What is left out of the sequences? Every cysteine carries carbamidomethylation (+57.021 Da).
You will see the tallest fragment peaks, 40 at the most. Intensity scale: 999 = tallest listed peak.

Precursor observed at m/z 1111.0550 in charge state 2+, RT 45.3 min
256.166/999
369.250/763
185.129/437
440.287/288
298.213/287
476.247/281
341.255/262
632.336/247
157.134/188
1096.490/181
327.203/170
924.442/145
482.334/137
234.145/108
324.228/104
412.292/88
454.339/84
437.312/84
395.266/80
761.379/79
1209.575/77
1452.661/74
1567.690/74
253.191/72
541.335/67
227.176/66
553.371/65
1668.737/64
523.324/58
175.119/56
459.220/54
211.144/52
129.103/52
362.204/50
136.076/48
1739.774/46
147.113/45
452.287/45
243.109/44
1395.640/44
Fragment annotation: {"147.113": "y1 +K", "234.145": "y2 +S", "362.204": "y3 +Q", "476.247": "y4 +N", "632.336": "y6 +GV", "761.379": "y7 +E", "924.442": "y8 +Y", "1096.490": "y10 +GD", "1209.575": "y11 +I", "1395.640": "y13 +GE", "1452.661": "y14 +G", "1567.690": "y15 +N[Deamidated]", "1668.737": "y16 +T", "1739.774": "y17 +A", "185.129": "b2 +AI", "256.166": "b3 +A", "369.250": "b4 +L", "482.334": "b5 +L", "553.371": "b6 +A", "129.103": "y1-H2O", "459.220": "y4-NH3", "157.134": "a2", "341.255": "a4", "454.339": "a5", "227.176": "int LL", "243.109": "int NQ", "298.213": "int IAL", "136.076": "immonium Y"}
Peptide call: AIALLATN[Deamidated]GGEIGDYEGVNQSK
Probability: 0.99
Calculated mass: 2220.0910 Da
Mass error: +2.0 ppm
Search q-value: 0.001
Protein match: Alcohol dehydrogenase 4 (ADH4, P10127)
Species: Saccharomyces cerevisiae
Residues whose order the peaks leave open: A1-I2, G10-E11, G13-D14, G17-V18

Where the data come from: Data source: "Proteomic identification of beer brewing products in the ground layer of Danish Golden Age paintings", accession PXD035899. Palaeoproteomic analysis of the ground layer of canvas paintings from the Danish Golden Age, to identify the protein-based materials used. Samples from ten paintings were digested and measured by LC-MS/MS alongside laboratory blanks, and the data were also processed with a metabolomics workflow. Experimental condition: material: painting ground layer (canvas). Protein digestion was performed with trypsin. Instrument: Q Exactive HF; fragmentation: HCD.